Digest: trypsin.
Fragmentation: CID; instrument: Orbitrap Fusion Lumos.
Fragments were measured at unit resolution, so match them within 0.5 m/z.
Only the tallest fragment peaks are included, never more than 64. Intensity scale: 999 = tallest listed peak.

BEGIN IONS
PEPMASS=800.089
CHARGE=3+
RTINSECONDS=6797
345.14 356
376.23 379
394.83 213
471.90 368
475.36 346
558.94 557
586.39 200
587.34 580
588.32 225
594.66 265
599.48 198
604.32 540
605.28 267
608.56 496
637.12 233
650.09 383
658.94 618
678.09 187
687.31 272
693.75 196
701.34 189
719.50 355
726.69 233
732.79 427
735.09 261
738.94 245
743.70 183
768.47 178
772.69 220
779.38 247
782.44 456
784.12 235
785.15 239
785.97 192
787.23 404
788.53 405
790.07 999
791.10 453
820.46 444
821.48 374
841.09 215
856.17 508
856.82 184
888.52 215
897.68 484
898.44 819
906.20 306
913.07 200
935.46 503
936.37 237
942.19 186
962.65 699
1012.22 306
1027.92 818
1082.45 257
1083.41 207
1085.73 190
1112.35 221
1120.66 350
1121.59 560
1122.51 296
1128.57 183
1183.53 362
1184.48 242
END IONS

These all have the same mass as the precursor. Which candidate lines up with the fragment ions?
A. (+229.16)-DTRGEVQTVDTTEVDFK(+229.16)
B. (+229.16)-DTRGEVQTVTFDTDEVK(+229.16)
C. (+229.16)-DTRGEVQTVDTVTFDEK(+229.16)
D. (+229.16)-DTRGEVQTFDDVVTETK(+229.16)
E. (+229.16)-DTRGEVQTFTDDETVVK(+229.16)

B, sequence (+229.16)-DTRGEVQTVTFDTDEVK(+229.16).

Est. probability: 0.99
Peak assignments: 790.07 b12 2+ | 898.44 b14 2+ | 1027.92 y16 2+ | 962.65 b15 2+ | 658.94 b10 2+ | 558.94 b8 2+ | 604.32 y3 | 935.46 y6 | 608.56 b9 2+ | 820.46 y5 | 732.79 b11 2+ | 376.23 y1 | 1183.53 y8 | 345.14 b1 | 719.50 y4 | 475.36 y2 | 1012.22 b16 2+ | 605.28 y3 isotope | 1082.45 y7 | 1184.48 y8 isotope | 936.37 y6 isotope | 394.83 b5 2+ | 1083.41 y7 isotope | 586.39 y3-H2O | 599.48 b9-H2O 2+ | 701.34 y4-H2O